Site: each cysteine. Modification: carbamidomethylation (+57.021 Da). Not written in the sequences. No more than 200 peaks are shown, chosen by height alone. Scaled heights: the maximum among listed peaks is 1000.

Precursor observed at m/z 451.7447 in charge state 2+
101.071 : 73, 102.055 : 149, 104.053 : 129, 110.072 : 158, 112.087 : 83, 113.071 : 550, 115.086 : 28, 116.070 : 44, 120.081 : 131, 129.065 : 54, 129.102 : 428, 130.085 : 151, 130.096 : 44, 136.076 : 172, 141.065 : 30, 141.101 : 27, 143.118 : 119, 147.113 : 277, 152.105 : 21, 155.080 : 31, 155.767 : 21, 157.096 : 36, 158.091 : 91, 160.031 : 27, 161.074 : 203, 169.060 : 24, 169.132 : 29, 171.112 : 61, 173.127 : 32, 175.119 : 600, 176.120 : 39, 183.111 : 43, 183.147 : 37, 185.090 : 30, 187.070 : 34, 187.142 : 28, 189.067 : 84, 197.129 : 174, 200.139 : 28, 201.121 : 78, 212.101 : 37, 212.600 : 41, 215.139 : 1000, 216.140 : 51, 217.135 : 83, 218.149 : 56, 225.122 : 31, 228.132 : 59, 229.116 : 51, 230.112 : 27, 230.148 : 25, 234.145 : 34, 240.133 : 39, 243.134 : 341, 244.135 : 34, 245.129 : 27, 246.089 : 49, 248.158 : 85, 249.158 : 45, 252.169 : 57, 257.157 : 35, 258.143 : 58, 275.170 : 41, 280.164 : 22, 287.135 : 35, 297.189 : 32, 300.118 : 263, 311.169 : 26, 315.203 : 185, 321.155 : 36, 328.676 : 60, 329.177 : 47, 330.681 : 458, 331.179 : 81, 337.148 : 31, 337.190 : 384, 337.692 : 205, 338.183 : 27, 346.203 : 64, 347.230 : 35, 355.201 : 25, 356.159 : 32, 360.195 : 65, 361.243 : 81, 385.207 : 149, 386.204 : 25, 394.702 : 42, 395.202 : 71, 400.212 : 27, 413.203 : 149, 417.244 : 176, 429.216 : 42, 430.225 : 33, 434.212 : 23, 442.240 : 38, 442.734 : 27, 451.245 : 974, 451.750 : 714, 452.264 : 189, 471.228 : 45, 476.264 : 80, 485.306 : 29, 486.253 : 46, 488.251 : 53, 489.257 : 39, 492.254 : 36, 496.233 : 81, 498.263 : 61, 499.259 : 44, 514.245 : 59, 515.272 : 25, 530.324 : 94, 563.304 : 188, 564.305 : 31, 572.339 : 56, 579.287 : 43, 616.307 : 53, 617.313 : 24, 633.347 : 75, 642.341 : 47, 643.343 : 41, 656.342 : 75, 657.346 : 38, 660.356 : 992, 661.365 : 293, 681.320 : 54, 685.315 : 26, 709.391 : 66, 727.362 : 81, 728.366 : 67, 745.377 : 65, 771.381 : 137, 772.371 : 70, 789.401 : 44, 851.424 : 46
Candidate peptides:
#1 LEPSDITK, probability 0.99
Modifications: none | Molecular formula: C39H67N9O15 | Precursor error: -0.9 ppm | Intensity explained: 37% | Backbone bonds with an ion: 7 of 7 | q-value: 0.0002 | Neutral mass: 901.475 Da | Order not fixed by the main ion series: none
Annotated peaks: 102.055 E immonium, 129.102 y1-H2O, 130.085 y1-NH3, 147.113 y1, 215.139 a2, 216.140 a2 isotope, 225.122 b2-H2O, 230.148 y2-H2O, 243.134 b2, 244.135 b2 isotope, 248.158 y2, 300.118 int. PSD, 330.681 y6++, 361.243 y3, 395.202 y7++, 413.203 int. PSDI, 442.734 parent-H2O++, 476.264 y4, 563.304 y5, 564.305 y5 isotope, 642.341 y6-H2O, 643.343 y6-H2O isotope, 660.356 y6, 661.365 y6 isotope, 771.381 y7-H2O, 772.371 y7-NH3, 789.401 y7

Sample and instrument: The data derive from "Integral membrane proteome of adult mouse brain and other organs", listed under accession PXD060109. Organism(s): Mus musculus. The sample: genotype: wild type; material: skeletal muscle; extract: integral membrane fraction (carbonate-extracted); time: adult. Digestion: trypsin.